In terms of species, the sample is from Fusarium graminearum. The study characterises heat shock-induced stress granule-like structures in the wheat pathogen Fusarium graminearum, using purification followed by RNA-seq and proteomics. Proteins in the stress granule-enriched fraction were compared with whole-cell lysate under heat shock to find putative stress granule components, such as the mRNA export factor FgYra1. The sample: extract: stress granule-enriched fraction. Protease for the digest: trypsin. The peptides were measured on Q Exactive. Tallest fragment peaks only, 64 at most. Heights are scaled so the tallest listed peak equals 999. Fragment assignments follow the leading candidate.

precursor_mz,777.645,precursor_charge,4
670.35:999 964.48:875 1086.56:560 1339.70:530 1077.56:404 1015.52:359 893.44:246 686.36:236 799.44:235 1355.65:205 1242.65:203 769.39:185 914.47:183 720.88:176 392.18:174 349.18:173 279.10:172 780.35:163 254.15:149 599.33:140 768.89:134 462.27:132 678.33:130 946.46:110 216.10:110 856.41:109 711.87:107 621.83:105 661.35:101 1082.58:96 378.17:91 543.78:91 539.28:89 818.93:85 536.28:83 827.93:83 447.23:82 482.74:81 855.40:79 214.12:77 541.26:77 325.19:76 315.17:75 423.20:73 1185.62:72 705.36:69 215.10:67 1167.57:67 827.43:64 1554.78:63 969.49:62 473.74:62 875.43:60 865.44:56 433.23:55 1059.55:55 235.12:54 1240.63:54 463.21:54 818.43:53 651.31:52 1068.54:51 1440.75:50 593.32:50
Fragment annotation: y3 (349.18), y4 (462.27), y5 (599.33), y6 (686.36), y7 (799.44), y8 (914.47), y9 (1015.52), y10 (1086.56), y10^2+ (543.78), y11 (1185.62), y11^2+ (593.32), y12 (1242.65), y12^2+ (621.83), y13 (1339.70), y13^2+ (670.35), y14 (1440.75), y14^2+ (720.88), y15 (1554.78), y16^2+ (827.43), b4 (423.20), b5 (536.28), b6 (651.31), b7 (780.35), b8 (893.44), b9 (964.48), b9^2+ (482.74), b10 (1077.56), b10^2+ (539.28), b11 (1240.63), b12 (1355.65), b12^2+ (678.33), y10-H2O (1068.54), y13-H2O^2+ (661.35), y14-H2O^2+ (711.87), y15-H2O^2+ (768.89), y15-NH3^2+ (769.39), y16-H2O^2+ (818.43), y16-NH3^2+ (818.93), b8-H2O (875.43), b9-H2O (946.46), b9-H2O^2+ (473.74), b10-H2O (1059.55), a8 (865.44), internal VN (214.12), internal DV (215.10), internal NT (216.10), internal PH (235.12), internal PGV (254.15), internal YD (279.10), internal VNT (315.17), internal PGVA (325.19), internal YDV (378.17), internal LYD (392.18), internal PGVATD (541.26), internal PHIDEL (705.36), y16^2+ isotope (827.93)
Suggested sequence: TSPHIDELALYDVVNTPGVATDLSHISSR (confidence 99%)
Matched intensity: 94%
Backbone bonds with an ion: 23 of 28
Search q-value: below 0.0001
Protein's organism: Gibberella zeae
Observed mass: 3106.551 Da